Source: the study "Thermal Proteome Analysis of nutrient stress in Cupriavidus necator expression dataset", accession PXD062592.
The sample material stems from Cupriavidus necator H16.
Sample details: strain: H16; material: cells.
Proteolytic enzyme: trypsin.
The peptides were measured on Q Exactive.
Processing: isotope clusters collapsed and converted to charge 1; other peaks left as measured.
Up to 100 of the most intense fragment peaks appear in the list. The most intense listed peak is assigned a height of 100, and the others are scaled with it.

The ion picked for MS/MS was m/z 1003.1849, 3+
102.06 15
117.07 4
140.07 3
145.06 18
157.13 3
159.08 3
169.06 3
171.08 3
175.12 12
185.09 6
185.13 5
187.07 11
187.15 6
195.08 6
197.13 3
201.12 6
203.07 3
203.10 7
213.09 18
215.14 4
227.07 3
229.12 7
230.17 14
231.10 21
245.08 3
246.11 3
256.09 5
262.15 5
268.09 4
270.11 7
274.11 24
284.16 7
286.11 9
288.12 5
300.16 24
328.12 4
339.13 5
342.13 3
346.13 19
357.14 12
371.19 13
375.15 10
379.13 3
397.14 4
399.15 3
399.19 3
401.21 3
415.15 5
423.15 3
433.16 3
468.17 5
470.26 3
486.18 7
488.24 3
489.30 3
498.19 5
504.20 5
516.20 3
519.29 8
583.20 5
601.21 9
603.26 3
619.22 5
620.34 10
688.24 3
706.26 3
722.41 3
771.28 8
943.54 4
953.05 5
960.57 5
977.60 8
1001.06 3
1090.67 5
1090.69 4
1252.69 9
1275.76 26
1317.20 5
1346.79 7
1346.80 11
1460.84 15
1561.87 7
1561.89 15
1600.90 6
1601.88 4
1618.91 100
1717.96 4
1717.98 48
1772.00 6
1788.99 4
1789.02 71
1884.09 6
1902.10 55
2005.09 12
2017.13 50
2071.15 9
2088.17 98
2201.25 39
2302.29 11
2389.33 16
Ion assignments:
| m/z | ion |
|---|---|
| 175.12 | y1+ |
| 262.15 | y2+ |
| 519.29 | y5+ |
| 620.34 | y6+ |
| 977.60 | y7+ |
| 489.30 | y7++ |
| 1090.67 | y8+ |
| 1275.76 | y10+ |
| 1346.80 | y11+ |
| 1460.84 | y12+ |
| 1561.89 | y13+ |
| 1618.91 | y14+ |
| 1717.98 | y15+ |
| 1789.02 | y16+ |
| 1902.10 | y17+ |
| 2017.13 | y18+ |
| 2088.17 | y19+ |
| 2201.25 | y20+ |
| 2302.29 | y21+ |
| 2389.33 | y22+ |
| 1252.69 | y23++ |
| 1317.20 | y24++ |
| 145.06 | b2+ |
| 274.11 | b3+ |
| 375.15 | b4+ |
| 504.20 | b5+ |
| 619.22 | b6+ |
| 706.26 | b7+ |
| 960.57 | y7-NH3+ |
| 722.41 | y12-NH3++ |
| 1600.90 | y14-H2O+ |
| 1601.88 | y14-NH3+ |
| 1772.00 | y16-NH3+ |
| 1884.09 | y17-H2O+ |
| 2071.15 | y19-NH3+ |
| 256.09 | b3-H2O+ |
| 357.14 | b4-H2O+ |
| 486.18 | b5-H2O+ |
| 601.21 | b6-H2O+ |
| 688.24 | b7-H2O+ |
| 117.07 | a2+ |
| 246.11 | a3+ |
| 157.13 | internal IA-CO |
| 159.08 | internal GT |
| 169.06 | internal GE-H2O |
| 185.13 | internal IA |
| 187.07 | internal GE |
| 187.15 | internal TI-CO |
| 197.13 | internal TI-H2O |
| 201.12 | internal SL |
| 203.07 | internal DS |
| 203.10 | internal ET-CO |
| 213.09 | internal ET-H2O |
| 215.14 | internal TI |
| 227.07 | internal ED-H2O |
| 229.12 | internal DI |
| 231.10 | internal ET |
| 245.08 | internal ED |
| 270.11 | internal GET-H2O |
| 288.12 | internal GET |
| 300.16 | internal IAD |
| 328.12 | internal TED-H2O |
| 346.13 | internal TED |
| 371.19 | internal ADIA |
| 401.21 | internal TIAD |
| 433.16 | internal TEDS |
| 102.06 | immonium E |
| 230.17 | cleaved tag |
Likeliest peptide: SGETEDSTIADIAVGTNAGQIK(tmt)TGSLSR
Confidence in the match: almost certain, 99%
Modified residues: a TMT 6/10/11-plex tag on K22
Elemental formula: C121[13C]4H212N35[15N]O49
Mass error: +0.7 ppm
Intensity explained: 87%
Species: Cupriavidus necator
Residues the ladder does not order: S1-G2, G19-Q20, G24-L26